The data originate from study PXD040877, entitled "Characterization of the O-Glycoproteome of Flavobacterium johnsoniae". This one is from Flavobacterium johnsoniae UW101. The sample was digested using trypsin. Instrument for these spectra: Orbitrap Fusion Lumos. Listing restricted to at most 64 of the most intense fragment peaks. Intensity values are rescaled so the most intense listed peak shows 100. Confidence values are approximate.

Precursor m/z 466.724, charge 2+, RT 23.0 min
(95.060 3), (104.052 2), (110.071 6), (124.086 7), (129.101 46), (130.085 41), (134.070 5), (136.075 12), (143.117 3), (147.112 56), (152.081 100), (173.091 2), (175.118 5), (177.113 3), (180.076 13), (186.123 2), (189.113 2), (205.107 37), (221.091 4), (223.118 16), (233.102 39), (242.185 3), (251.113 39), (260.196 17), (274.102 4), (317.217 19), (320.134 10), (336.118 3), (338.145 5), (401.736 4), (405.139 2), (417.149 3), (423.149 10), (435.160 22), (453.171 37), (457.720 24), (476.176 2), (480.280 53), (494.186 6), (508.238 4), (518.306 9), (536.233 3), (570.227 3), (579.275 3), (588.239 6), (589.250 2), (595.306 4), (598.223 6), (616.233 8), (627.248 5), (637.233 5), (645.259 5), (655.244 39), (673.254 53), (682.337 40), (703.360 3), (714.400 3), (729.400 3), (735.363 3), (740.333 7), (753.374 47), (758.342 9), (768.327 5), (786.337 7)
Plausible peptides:
#1 (+42.01)-HASDYGLK (0.90)
Intensity explained: 85%; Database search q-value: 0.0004; Organism: Flavobacterium johnsoniae; Order taken from the database: none
Fragment annotation:
152.08,a1+
147.11,y1+
480.28,y4+
673.25,b6+
753.37,y7+
129.10,y1-H2O+
130.09,y1-NH3+
682.34,y6+
233.10,b2-H2O+
655.24,b6-H2O+
251.11,b2+
453.17,b4+
457.72,prec-H2O++
435.16,b4-H2O+
317.22,y3+
260.20,y2+
223.12,a2+
180.08,b1+
136.08,immonium Y
320.13,b3-H2O+
423.15,internal SDYG
758.34,a7+
616.23,b5+
786.34,b7+
598.22,b5-H2O+
110.07,immonium H
588.24,a5+
768.33,b7-H2O+
645.26,a6+
338.15,b3+
221.09,internal YG
595.31,y5+
274.10,internal ASD
336.12,internal DYG
242.19,y2-H2O+
735.36,y7-H2O+